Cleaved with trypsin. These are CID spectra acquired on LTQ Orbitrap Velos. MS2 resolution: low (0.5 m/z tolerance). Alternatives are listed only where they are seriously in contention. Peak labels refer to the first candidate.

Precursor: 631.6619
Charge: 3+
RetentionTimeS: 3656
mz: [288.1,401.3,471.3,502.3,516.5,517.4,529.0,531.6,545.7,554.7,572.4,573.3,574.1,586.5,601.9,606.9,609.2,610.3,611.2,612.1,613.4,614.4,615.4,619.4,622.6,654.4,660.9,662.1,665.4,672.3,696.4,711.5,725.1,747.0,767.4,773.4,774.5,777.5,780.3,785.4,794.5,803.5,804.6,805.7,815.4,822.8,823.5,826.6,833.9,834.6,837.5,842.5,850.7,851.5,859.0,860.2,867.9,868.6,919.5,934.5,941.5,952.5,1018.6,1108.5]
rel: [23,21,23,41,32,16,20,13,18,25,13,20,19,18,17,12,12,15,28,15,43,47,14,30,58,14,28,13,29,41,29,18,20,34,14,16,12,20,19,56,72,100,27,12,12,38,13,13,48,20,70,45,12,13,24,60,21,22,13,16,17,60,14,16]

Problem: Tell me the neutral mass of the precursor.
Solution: 1891.964 Da, calculated as (m/z − 1.00728) × 3.

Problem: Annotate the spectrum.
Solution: 288.1 = y2 | 401.3 = y3 | 471.3 = b11++ | 502.3 = y4 | 529.0 = b12++ | 554.7 = y10++ | 573.3 = b7 | 660.9 = y12++ | 665.4 = y5 | 672.3 = b8 | 696.4 = b15++ | 725.1 = y13++ | 747.0 = b16++ | 767.4 = b9-H2O | 780.3 = y6 | 785.4 = b9 | 794.5 = b17-H2O++ | 803.5 = b17++ | 837.5 = y7 | 842.5 = b10 | 860.2 = b18++ | 941.5 = b11 | 952.5 = y8 | 1108.5 = y10

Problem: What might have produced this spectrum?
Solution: SAGASAQVLGVDGDYTLIR 0.99

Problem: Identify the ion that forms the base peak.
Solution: For m/z 803.5, the assignment is b17++: the first 17 residues (SAGASAQVLGVDGDYTL), charge 2+.

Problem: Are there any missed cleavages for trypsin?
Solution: It has none.

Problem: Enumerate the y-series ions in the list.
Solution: y2, y3, y4, y5, y6, y7, y8, y10, y12 and y13.